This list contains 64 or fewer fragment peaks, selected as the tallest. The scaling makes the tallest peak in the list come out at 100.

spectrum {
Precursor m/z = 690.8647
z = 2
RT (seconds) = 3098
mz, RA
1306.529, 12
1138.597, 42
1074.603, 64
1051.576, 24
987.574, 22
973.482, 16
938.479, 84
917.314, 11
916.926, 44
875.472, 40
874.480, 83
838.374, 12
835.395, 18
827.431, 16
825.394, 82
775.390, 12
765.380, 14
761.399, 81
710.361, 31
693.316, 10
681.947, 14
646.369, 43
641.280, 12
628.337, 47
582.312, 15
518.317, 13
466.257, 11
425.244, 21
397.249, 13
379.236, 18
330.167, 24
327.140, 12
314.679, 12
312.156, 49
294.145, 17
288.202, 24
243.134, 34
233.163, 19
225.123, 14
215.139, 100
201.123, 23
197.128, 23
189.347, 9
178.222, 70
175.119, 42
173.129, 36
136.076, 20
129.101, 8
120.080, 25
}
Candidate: ELSLLDQM[Oxidation]FIR
Confidence: 99%
Chemical formula: C61H101N15O19S; Monoisotopic mass: 1379.7119 Da; Mass error: +2.1 ppm; Explained intensity: 63%; Backbone bonds with an ion: 8 of 10; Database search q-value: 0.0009; Order taken from the database: E1-L2, M8-F9
Marked peaks: 175.119: y(1), 288.202: y(2), 582.312: y(4), 710.361: y(5), 825.394: y(6), 938.479: y(7), 1051.576: y(8), 1138.597: y(9), 243.134: b(2), 330.167: b(3), 646.369: y(5)-CH4SO, 761.399: y(6)-CH4SO, 874.480: y(7)-CH4SO, 1074.603: y(9)-CH4SO, 225.123: b(2)-H2O, 312.156: b(3)-H2O, 425.244: b(4)-H2O, 215.139: a(2), 173.129: int LS-CO, 201.123: int LS, 120.080: immonium F

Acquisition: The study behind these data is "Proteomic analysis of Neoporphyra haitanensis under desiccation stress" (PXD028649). Sample organism: Pyropia haitanensis. The sample: material: thalli; treatment: hydrated (control). The sample was digested using trypsin. Instrument: Orbitrap Fusion Lumos, HCD.